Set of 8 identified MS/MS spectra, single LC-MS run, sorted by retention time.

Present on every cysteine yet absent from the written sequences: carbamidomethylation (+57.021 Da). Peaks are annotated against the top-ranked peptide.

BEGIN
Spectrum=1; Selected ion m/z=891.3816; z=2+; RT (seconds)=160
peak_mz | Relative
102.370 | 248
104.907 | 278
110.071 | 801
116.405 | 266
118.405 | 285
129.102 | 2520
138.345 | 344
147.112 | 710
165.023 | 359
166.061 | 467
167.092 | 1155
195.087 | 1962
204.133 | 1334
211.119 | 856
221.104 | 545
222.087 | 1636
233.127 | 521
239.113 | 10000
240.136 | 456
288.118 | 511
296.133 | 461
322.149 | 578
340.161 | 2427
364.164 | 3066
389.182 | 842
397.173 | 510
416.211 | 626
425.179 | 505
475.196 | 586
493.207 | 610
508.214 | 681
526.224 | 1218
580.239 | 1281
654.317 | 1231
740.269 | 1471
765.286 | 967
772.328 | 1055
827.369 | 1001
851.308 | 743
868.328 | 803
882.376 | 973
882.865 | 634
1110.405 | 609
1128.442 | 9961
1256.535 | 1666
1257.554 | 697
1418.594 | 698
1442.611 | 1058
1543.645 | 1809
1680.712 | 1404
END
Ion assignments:
* 147.112 = y1
* 204.133 = y2
* 364.164 = y3
* 493.207 = y4
* 580.239 = y5
* 740.269 = y6
* 868.328 = y7
* 1128.442 = y9
* 1256.535 = y10
* 1442.611 = y12
* 1543.645 = y13
* 772.328 = y13(2+)
* 1680.712 = y14
* 239.113 = b2
* 340.161 = b3
* 526.224 = b5
* 654.317 = b6
* 1418.594 = b12
* 129.102 = y1-H2O
* 475.196 = y4-H2O
* 851.308 = y7-NH3
* 221.104 = b2-H2O
* 322.149 = b3-H2O
* 508.214 = b5-H2O
* 211.119 = a2
* 882.376 = precursor-H2O(2+)
* 882.865 = precursor-NH3(2+)
* 288.118 = internal TGE
* 296.133 = internal HTG
* 389.182 = internal PYQ
* 416.211 = internal TGEK
* 425.179 = internal HTGE
* 765.286 = internal PYQCSE
* 110.071 = H immonium
Peptide matches: {"THTGEKPYQCSECGK": 0.98}

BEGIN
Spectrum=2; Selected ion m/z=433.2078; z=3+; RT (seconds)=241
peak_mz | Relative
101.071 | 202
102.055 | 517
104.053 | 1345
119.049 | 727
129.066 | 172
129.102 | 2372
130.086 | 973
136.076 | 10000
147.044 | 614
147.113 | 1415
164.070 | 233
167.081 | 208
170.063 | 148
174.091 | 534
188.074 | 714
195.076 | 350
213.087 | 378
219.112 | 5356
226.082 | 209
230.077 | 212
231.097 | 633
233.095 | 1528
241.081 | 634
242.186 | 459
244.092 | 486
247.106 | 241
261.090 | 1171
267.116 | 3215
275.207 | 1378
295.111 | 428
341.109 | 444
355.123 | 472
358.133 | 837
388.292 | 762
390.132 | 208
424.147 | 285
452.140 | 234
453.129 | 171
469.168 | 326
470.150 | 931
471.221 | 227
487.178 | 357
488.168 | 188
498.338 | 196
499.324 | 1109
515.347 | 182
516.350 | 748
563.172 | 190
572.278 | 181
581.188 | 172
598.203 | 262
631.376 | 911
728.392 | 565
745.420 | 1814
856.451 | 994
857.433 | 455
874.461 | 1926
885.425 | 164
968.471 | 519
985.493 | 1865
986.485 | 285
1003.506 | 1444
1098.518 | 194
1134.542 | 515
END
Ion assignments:
* 147.113 = y1
* 275.207 = y2
* 388.292 = y3
* 516.350 = y4
* 631.376 = y5
* 745.420 = y6
* 874.461 = y7
* 1003.506 = y8
* 1134.542 = y9
* 295.111 = b2
* 129.102 = y1-H2O
* 130.086 = y1-NH3
* 498.338 = y4-H2O
* 499.324 = y4-NH3
* 728.392 = y6-NH3
* 856.451 = y7-H2O
* 857.433 = y7-NH3
* 985.493 = y8-H2O
* 986.485 = y8-NH3
* 267.116 = a2
* 226.082 = internal EN-H2O
* 230.077 = internal ND
* 233.095 = internal ME-CO
* 242.186 = internal LK
* 244.092 = internal EN
* 261.090 = internal ME
* 358.133 = internal NDQ
* 390.132 = internal MEE
* 471.221 = internal NDQL
* 487.178 = internal ENDQ
* 101.071 = Q immonium
* 102.055 = E immonium
* 104.053 = M immonium
* 136.076 = Y immonium
Peptide matches: {"YMEENDQLKK": 0.99}

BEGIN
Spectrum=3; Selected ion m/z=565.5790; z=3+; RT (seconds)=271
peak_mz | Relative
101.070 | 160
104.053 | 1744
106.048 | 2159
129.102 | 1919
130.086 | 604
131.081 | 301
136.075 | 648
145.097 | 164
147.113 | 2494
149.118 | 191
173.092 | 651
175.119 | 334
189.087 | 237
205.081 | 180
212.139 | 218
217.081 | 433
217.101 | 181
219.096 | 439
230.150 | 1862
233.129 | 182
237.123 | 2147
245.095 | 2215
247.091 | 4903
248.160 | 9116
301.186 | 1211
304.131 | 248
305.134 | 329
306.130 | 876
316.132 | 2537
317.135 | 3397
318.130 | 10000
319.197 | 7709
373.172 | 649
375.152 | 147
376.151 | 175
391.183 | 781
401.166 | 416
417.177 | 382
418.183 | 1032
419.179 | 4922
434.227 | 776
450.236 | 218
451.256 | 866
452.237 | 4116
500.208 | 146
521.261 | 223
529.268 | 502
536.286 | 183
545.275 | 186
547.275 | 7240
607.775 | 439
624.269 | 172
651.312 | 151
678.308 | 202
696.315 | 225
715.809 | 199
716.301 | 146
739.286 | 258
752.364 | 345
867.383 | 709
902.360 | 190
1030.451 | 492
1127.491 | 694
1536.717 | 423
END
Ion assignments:
* 147.113 = y1
* 536.286 = y4
* 651.312 = y5
* 752.364 = y6
* 867.383 = y7
* 1030.451 = y8
* 607.775 = y10(2+)
* 715.809 = y12(2+)
* 129.102 = y1-H2O
* 130.086 = y1-NH3
* 237.123 = a2
* 136.075 = Y immonium
Peptide matches: {"TYSESPYDTDCTKK": 0.90}

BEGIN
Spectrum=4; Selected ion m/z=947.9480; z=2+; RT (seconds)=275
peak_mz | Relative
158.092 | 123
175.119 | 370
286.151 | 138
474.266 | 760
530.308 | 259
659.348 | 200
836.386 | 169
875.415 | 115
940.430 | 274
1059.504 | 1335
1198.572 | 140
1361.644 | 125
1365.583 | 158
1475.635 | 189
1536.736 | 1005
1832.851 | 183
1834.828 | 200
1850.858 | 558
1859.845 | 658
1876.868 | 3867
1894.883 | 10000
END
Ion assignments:
* 175.119 = y1
* 530.308 = y5
* 659.348 = y6
* 875.415 = y8
* 1059.504 = y10
* 1536.736 = y14
* 836.386 = b7
* 1365.583 = b12
* 158.092 = y1-NH3
* 286.151 = y3-NH3
* 1198.572 = y11-NH3
* 1361.644 = y12-NH3
* 1475.635 = b13-H2O
* 1894.883 = precursor
Peptide matches: {"QTEGTYRPSSEEQVGAR": 0.90}

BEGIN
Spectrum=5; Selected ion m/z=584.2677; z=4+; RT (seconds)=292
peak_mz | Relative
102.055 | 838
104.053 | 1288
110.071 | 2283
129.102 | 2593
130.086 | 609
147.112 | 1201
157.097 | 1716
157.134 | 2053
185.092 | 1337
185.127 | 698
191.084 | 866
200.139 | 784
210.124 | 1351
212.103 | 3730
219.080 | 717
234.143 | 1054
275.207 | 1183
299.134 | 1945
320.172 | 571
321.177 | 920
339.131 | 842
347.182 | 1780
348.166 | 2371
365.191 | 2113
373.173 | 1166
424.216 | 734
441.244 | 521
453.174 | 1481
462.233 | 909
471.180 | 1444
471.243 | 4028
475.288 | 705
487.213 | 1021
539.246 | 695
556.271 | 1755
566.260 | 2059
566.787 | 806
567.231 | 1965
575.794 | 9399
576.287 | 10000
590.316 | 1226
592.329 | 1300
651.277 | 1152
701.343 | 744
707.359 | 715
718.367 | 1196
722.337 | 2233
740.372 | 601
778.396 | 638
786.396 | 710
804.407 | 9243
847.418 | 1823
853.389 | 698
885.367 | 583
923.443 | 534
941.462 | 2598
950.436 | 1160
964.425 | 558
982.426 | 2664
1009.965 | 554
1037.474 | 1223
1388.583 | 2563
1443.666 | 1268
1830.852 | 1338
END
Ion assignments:
* 147.112 = y1
* 275.207 = y2
* 475.288 = y4
* 590.316 = y5
* 718.367 = y6
* 847.418 = y7
* 424.216 = y7(2+)
* 1443.666 = y13
* 722.337 = y13(2+)
* 1830.852 = y17
* 1009.965 = y19(2+)
* 185.092 = b2
* 1388.583 = b14
* 129.102 = y1-H2O
* 130.086 = y1-NH3
* 701.343 = y6-NH3
* 566.260 = y10-NH3(2+)
* 157.097 = a2
* 102.055 = E immonium
* 104.053 = M immonium
* 110.071 = H immonium
Peptide matches: {"SPMSTNSSVHTGSDVEQDAEKK": 0.99}

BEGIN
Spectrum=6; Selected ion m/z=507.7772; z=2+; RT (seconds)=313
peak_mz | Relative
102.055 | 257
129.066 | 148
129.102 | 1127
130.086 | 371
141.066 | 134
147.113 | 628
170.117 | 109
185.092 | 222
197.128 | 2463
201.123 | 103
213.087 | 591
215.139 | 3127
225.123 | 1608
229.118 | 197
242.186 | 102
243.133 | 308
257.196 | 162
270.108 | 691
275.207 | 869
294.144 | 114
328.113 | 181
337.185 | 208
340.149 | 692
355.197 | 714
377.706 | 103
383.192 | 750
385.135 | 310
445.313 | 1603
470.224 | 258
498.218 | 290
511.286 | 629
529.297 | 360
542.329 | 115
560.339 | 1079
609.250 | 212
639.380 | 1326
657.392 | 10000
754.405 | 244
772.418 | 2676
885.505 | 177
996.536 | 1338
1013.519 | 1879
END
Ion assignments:
* 147.113 = y1
* 275.207 = y2
* 445.313 = y4
* 560.339 = y5
* 657.392 = y6
* 772.418 = y7
* 885.505 = y8
* 243.133 = b2
* 129.102 = y1-H2O
* 130.086 = y1-NH3
* 257.196 = y2-H2O
* 542.329 = y5-H2O
* 639.380 = y6-H2O
* 754.405 = y7-H2O
* 377.706 = y7-H2O(2+)
* 225.123 = b2-H2O
* 340.149 = b3-H2O
* 609.250 = b6-H2O
* 102.055 = a1
* 215.139 = a2
* 185.092 = internal DP-CO
* 201.123 = internal LD-CO
* 213.087 = internal DP
* 229.118 = internal LD
* 242.186 = internal LK
* 270.108 = internal PDG
* 328.113 = internal DPD
* 383.192 = internal PDGL
* 385.135 = internal DPDG
* 511.286 = internal PDGLK
Peptide matches: {"ELDPDGLKK": 0.99}

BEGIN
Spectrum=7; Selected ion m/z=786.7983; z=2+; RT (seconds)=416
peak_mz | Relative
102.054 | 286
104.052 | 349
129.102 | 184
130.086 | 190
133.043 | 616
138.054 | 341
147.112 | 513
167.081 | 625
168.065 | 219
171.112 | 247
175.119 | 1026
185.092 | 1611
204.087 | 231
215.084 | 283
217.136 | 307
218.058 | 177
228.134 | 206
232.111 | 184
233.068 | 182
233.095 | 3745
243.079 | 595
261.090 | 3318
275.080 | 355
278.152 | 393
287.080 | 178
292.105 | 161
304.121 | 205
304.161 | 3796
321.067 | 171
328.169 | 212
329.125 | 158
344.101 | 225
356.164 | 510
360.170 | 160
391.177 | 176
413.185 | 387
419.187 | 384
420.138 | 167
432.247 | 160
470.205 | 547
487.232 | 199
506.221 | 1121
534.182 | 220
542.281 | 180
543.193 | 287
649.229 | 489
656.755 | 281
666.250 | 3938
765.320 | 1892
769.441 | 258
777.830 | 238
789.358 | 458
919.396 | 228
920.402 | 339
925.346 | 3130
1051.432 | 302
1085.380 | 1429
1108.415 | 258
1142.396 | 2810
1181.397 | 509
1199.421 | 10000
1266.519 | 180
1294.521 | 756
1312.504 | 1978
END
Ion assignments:
* 175.119 = y1
* 304.161 = y2
* 419.187 = y3
* 506.221 = y4
* 666.250 = y5
* 765.320 = y6
* 925.346 = y7
* 1085.380 = y8
* 543.193 = y8(2+)
* 1142.396 = y9
* 1199.421 = y10
* 1312.504 = y11
* 656.755 = y11(2+)
* 261.090 = b2
* 649.229 = y5-NH3
* 534.182 = y8-H2O(2+)
* 243.079 = b2-H2O
* 356.164 = b3-H2O
* 413.185 = b4-H2O
* 470.205 = b5-H2O
* 102.054 = a1
* 233.095 = a2
* 171.112 = internal IG
* 218.058 = internal GC
* 228.134 = internal IGG
* 275.080 = internal GGC
* 321.067 = internal CC
* 420.138 = internal CCV
* 104.052 = M immonium
* 133.043 = C(cam) immonium
Peptide matches: {"EMIGGCCVCSDER": 0.99}

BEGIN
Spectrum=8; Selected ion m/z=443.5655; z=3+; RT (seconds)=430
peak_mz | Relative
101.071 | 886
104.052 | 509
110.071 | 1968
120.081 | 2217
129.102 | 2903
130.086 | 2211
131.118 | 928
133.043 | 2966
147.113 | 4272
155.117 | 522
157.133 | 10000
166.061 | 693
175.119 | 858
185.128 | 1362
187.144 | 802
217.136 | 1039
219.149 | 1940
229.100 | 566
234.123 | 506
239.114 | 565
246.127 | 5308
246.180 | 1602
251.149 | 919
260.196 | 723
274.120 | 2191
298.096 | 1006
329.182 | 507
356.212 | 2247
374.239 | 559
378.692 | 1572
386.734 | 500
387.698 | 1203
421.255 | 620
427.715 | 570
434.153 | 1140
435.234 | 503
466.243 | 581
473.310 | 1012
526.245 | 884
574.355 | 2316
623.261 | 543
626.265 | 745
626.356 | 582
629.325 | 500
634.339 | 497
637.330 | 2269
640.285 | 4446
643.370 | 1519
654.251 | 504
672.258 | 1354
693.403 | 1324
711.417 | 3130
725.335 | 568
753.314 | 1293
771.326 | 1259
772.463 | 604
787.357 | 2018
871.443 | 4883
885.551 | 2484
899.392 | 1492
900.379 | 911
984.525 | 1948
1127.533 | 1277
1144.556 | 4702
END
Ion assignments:
* 147.113 = y1
* 246.180 = y2
* 374.239 = y3
* 473.310 = y4
* 574.355 = y5
* 711.417 = y6
* 356.212 = y6(2+)
* 871.443 = y7
* 984.525 = y8
* 1144.556 = y9
* 629.325 = y10(2+)
* 185.128 = b2
* 129.102 = y1-H2O
* 130.086 = y1-NH3
* 693.403 = y6-H2O
* 427.715 = y7-NH3(2+)
* 1127.533 = y9-NH3
* 157.133 = a2
* 239.114 = internal HT
* 246.127 = internal LC-CO
* 274.120 = internal LC
* 298.096 = internal CH
* 329.182 = internal TVQ
* 434.153 = internal CLC
* 466.243 = internal HTVQ
* 101.071 = Q immonium
* 110.071 = H immonium
* 133.043 = C(cam) immonium
Peptide matches: {"ALCLCHTVQVK": 0.99}

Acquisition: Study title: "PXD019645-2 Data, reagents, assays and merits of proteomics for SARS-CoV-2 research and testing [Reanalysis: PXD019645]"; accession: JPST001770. The peptides result from digestion with trypsin. The mass spectrometer used for acquisition was Orbitrap Fusion Lumos.